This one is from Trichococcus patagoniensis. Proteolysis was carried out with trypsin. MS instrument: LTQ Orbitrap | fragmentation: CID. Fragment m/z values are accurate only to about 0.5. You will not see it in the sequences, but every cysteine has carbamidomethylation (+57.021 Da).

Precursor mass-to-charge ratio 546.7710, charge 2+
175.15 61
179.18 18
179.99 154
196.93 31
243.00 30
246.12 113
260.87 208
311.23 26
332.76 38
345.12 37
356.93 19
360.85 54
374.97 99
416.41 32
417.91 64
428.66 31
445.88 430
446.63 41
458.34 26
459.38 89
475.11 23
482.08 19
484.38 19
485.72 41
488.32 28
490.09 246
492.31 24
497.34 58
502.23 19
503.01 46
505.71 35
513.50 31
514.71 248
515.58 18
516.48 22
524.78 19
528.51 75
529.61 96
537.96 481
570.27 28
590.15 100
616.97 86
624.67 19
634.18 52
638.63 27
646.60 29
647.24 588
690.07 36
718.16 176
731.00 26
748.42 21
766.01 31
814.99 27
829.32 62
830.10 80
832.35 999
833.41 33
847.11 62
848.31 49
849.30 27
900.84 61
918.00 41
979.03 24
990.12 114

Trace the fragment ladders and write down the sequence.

For precursor m/z 546.7710 and charge 2+: neutral mass 1091.527 Da.

y-ion series, C-terminus onward, starting at 19.018 (water plus a proton):
y1 175.15: +156.13 = R
y2 246.12: +70.97 = A
y3 345.12: +99.00 = V
y4 459.38: +114.26 = N
y5 590.15: +130.77 = M
y6 647.24: +57.09 = G
y7 718.16: +70.92 = A
y8 832.35: +114.19 = N
From the last y ion to the whole peptide (MH+): 260.18 = a gap that may be E + M, or F + L/I, or L/I + M(+15.99), or P + Y (this step gives no order)

b series from the N-terminal end, starting value H+ (1.007):
b2 260.87: +259.86 = a gap that may be E + M, or F + L/I, or L/I + M(+15.99), or P + Y (this step gives no order)
b3 374.97: +114.10 = N
b4 445.88: +70.91 = A
b5 503.01: +57.13 = G
b6 634.18: +131.17 = M
b8 847.11: +212.93 = a gap that may be G + R, or N + V (this step gives no order)
From the last b ion to the whole peptide (MH+ - H2O): 227.41 = a gap that may be A + R, or K/Q + V, or L/I + N (this step gives no order)

Sequence with mass gaps: <259.86>NAGMNVAR.

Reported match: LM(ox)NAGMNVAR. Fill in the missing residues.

LM(ox) weighs 260.119, for the gap of 259.86.
The peptide's calculated mass is 1091.522 Da.

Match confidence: 0.99
Annotation:
mz,ion
175.15,y1
246.12,y2
345.12,y3
459.38,y4
590.15,y5
647.24,y6
718.16,y7
832.35,y8
490.09,y9++
260.87,b2
374.97,b3
445.88,b4
503.01,b5
634.18,b6
847.11,b8
243.00,b2-H2O
616.97,b6-NH3
829.32,b8-H2O
830.10,b8-NH3
475.11,a5
537.96,p-H2O++
833.41,y8 13C